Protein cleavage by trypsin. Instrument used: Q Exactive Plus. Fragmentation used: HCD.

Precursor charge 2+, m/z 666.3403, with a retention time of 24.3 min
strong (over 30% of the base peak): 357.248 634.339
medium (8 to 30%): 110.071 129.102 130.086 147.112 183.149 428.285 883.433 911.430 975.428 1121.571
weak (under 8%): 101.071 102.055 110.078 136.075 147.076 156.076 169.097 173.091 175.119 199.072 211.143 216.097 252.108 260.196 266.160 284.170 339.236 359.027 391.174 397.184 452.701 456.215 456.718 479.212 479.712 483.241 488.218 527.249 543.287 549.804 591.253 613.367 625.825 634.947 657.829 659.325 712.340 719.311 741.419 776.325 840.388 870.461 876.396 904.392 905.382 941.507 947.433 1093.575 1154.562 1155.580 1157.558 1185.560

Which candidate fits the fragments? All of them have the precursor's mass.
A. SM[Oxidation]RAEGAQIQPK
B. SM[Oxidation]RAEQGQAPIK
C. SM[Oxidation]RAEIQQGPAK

B, i.e. SM[Oxidation]RAEQGQAPIK. Count of matched b and y ions: 9 for A, 16 for B and 7 for C.

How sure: 99%
Peak identities: y1 147.112 | y2 260.196 | y3 357.248 | y4 428.285 | y6 613.367 | y7 741.419 | y8 870.461 | y9 941.507 | b3 391.174 | b5 591.253 | b6 719.311 | b8 904.392 | b8^2+ 452.701 | b9 975.428 | b9^2+ 488.218 | b11 1185.560 | y1-18 129.102 | y1-17 130.086 | y3-18 339.236 | b7-64 712.340 | b8-64 840.388 | b9-64 911.430 | b9-18^2+ 479.212 | b11-64 1121.571 | a8 876.396 | a9 947.433 | parent-64^2+ 634.339 | parent-17^2+ 657.829 | imm Q 101.071 | imm E 102.055